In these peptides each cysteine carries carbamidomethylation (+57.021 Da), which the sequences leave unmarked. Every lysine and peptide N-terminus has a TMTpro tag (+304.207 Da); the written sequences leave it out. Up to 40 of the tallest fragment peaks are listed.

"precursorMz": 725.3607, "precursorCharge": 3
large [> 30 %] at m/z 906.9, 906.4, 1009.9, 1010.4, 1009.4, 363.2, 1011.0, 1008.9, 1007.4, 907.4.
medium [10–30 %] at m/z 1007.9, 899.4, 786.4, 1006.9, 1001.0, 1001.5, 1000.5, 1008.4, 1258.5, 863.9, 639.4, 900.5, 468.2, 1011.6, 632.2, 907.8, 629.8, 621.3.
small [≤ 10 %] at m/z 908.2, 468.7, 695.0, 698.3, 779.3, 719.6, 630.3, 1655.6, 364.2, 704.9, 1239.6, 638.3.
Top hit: SCSFIPNERFPGDSTR - 99%
Modifications: only the fixed ones; Calculated mass: 2173.0547 Da; Precursor error: +2.6 ppm; Explained intensity: 37%; Cleavages seen: 8 of 15; Peptide ends: one end was not made by the enzyme; Residues the ladder does not order: S1-S3, P6-E8, P11-D13, S14-T15
Peak annotations:
363.2 y3
468.2 y8(2+)
621.3 b3-18
629.8 y11-17(2+) or y11-18(2+)
632.2 y6
638.3 y11(2+)
639.4 b3
695.0 y12(2+)
698.3 b9(2+)
719.6 precursor-18(3+)
779.3 y7
786.4 b4
899.4 b5
900.5 b5 iso1
906.9 b13(2+)
1001.0 b15(2+)
1239.6 b8
1258.5 y11-17

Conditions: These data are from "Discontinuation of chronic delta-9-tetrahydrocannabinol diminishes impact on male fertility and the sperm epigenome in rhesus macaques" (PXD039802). This sample is of Macaca mulatta origin. Sample conditions: run type: fraction series; material: seminal fluid; mixed conditions: pre-THC, moderate THC, heavy THC and post-discontinuation samples plus pooled reference. Cleavage enzyme: trypsin. Instrument for these spectra: Orbitrap Fusion. Expect fragment mass errors of up to 0.5 m/z.